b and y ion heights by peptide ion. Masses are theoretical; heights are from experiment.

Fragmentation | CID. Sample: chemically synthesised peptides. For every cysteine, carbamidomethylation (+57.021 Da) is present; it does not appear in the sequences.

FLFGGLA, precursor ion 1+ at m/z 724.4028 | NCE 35
408.228|4 "b3";
464.250|16 "y5";
465.250|5 "b4";
522.271|11 "b5";
635.355|100 "b6"

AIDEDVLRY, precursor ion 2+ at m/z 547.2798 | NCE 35
182.081|22 "y1";
185.128|14 "b2";
300.155|8 "b3";
338.182|34 "y2";
429.198|8 "b4";
451.266|26 "y3";
455.219|4 "y7(2+)";
456.743|100 "b8(2+)";
511.761|3 "y8(2+)";
643.293|19 "b6";
665.362|15 "y5";
756.377|19 "b7";
794.404|12 "y6";
909.431|75 "y7";
912.479|78 "b8"

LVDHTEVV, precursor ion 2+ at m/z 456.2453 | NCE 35
213.160|5 "b2";
217.155|11 "y2";
348.172|4 "b6(2+)";
397.706|41 "b7(2+)";
447.245|22 "y4";
695.336|35 "b6";
699.331|12 "y6";
794.404|100 "b7"

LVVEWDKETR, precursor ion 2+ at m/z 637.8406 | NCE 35
213.160|13 "b2";
276.167|18 "y2";
312.228|7 "b3";
324.669|1 "y5(2+)";
405.209|9 "y3";
417.709|14 "y6(2+)";
435.740|2 "b7(2+)";
441.271|9 "b4";
482.230|19 "y7(2+)";
500.261|4 "b8(2+)";
531.764|100 "y8(2+)";
533.304|43 "y4";
550.785|5 "b9(2+)";
581.299|19 "y9(2+)";
627.350|13 "b5";
648.331|20 "y5";
742.377|11 "b6";
834.410|47 "y6";
870.472|4 "b7";
963.453|42 "y7";
999.515|18 "b8";
1062.521|40 "y8";
1100.562|6 "b9"

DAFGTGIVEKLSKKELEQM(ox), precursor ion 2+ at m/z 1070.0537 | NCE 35
492.209|1 "b5";
536.238|5 "y4";
549.230|3 "b6";
609.822|2 "b12(2+)";
662.314|7 "b7";
665.281|4 "y5";
673.869|4 "b13(2+)";
737.917|2 "b14(2+)";
739.400|5 "y12(2+)";
761.383|5 "b8";
793.376|28 "y6";
795.942|2 "y13(2+)";
802.438|4 "b15(2+)";
824.453|10 "y14(2+)";
858.980|13 "b16(2+)";
874.977|4 "y15(2+)";
890.425|6 "b9";
903.487|20 "y16(2+)";
921.471|24 "y7";
923.501|34 "b17(2+)";
977.022|13 "y17(2+)";
987.531|99 "b18(2+)";
1008.503|25 "y8";
1012.540|100 "y18(2+)";
1018.520|4 "b10";
1121.587|15 "y9";
1131.604|20 "b11";
1218.636|8 "b12";
1249.682|18 "y10";
1346.731|18 "b13";
1378.725|12 "y11";
1474.826|16 "b14";
1477.793|14 "y12";
1603.869|8 "b15";
1647.899|2 "y14";
1716.953|11 "b16";
1845.996|12 "b17"

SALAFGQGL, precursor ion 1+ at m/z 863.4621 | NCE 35
272.160|6 "b3";
317.182|6 "y3";
343.198|12 "b4";
374.203|6 "y4";
490.266|54 "b5";
521.272|96 "y5";
547.287|23 "b6";
592.309|58 "y6";
675.346|100 "b7";
705.393|46 "y7";
732.367|75 "b8";
776.430|1 "y8"

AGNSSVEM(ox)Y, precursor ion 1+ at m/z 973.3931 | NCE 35
329.117|23 "y2";
330.141|9 "b4";
417.173|2 "b5";
458.159|57 "y3";
516.241|30 "b6";
557.228|43 "y4";
644.260|36 "y5";
645.284|58 "b7";
731.292|38 "y6";
792.319|100 "b8";
845.335|28 "y7";
902.356|9 "y8"

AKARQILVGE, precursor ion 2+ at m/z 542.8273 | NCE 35
200.139|1 "b2";
205.082|7 "y2";
304.150|7 "y3";
334.714|3 "b6(2+)";
391.256|16 "b7(2+)";
417.234|4 "y4";
427.278|14 "b4";
440.790|100 "b8(2+)";
443.261|1 "y8(2+)";
469.301|13 "b9(2+)";
507.309|3 "y9(2+)";
530.318|2 "y5";
555.336|2 "b5";
668.420|17 "b6";
781.504|30 "b7";
814.478|1 "y7";
880.573|13 "b8";
885.515|8 "y8";
937.594|3 "b9"

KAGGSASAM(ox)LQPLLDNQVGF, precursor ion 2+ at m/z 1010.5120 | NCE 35
401.214|2 "b5";
450.235|4 "y4";
472.251|8 "b6";
559.283|7 "b7";
564.278|13 "y5";
630.321|12 "b8";
671.363|3 "b14(2+)";
679.305|9 "y6";
728.877|3 "b15(2+)";
777.356|15 "b9";
785.898|9 "b16(2+)";
792.389|24 "y7";
849.928|57 "b17(2+)";
890.440|100 "b10";
899.462|95 "b18(2+)";
905.473|6 "y8";
927.973|35 "b19(2+)";
1002.525|59 "y9";
1018.499|78 "b11";
1115.551|4 "b12";
1130.584|27 "y10";
1228.635|34 "b13";
1243.668|10 "y11";
1341.719|62 "b14";
1390.703|9 "y12";
1456.746|23 "b15";
1461.741|5 "y13";
1548.773|6 "y14";
1570.789|8 "b16";
1619.810|2 "y15";
1698.848|3 "b17";
1706.842|2 "y16";
1763.863|2 "y17";
1820.885|3 "y18"

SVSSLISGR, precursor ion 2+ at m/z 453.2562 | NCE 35
175.119|1 "y1";
187.108|29 "b2";
232.140|14 "y2";
274.140|6 "b3";
319.172|32 "y3";
360.206|9 "y7(2+)";
361.172|2 "b4";
409.740|2 "y8(2+)";
432.257|73 "y4";
474.256|19 "b5";
545.341|11 "y5";
587.340|14 "b6";
632.373|11 "y6";
674.372|8 "b7";
719.405|100 "y7"

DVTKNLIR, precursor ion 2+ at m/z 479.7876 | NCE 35
175.119|24 "y1";
215.103|10 "b2";
288.203|12 "y2";
316.150|12 "b3";
322.216|12 "y5(2+)";
372.740|64 "y6(2+)";
392.732|7 "b7(2+)";
401.287|57 "y3";
422.274|88 "y7(2+)";
444.245|33 "b4";
515.330|100 "y4";
558.288|10 "b5";
643.425|45 "y5";
671.372|7 "b6";
744.473|43 "y6";
784.456|10 "b7"

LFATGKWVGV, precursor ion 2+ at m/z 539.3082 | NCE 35
175.108|12 "y2";
261.160|48 "b2";
274.176|6 "y3";
332.197|16 "b3";
409.232|6 "y8(2+)";
433.245|16 "b4";
452.258|6 "b8(2+)";
460.255|4 "y4";
480.769|46 "b9(2+)";
482.766|8 "y9(2+)";
490.266|6 "b5";
588.350|4 "y5";
618.361|4 "b6";
645.372|34 "y6";
746.420|34 "y7";
804.440|8 "b7";
817.457|100 "y8";
903.509|36 "b8";
960.530|12 "b9";
964.525|4 "y9"

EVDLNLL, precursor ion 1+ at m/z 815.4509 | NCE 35
344.145|4 "b3";
359.229|2 "y3";
457.229|8 "b4";
472.313|2 "y4";
571.272|21 "b5";
587.340|5 "y5";
684.356|100 "b6"

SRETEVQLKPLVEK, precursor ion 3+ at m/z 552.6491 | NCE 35
244.140|3 "b2";
276.155|8 "y2";
293.184|2 "y5(2+)";
351.674|7 "b6(2+)";
357.231|4 "y6(2+)";
373.183|2 "b3";
375.224|6 "y3";
413.773|4 "y7(2+)";
415.704|5 "b7(2+)";
472.246|3 "b8(2+)";
474.231|6 "b4";
477.803|5 "y8(2+)";
488.308|3 "y4";
527.337|77 "y9(2+)";
584.820|2 "b10(2+)";
585.361|100 "y5";
591.858|2 "y10(2+)";
603.273|81 "b5";
641.362|10 "b11(2+)";
642.382|5 "y11(2+)";
690.896|12 "b12(2+)";
702.342|47 "b6";
706.903|7 "y12(2+)";
713.456|33 "y6";
755.417|33 "b13(2+)";
826.540|36 "y7";
830.400|49 "b7";
943.484|67 "b8";
954.598|5 "y8";
1071.579|11 "b9";
1182.709|1 "y10"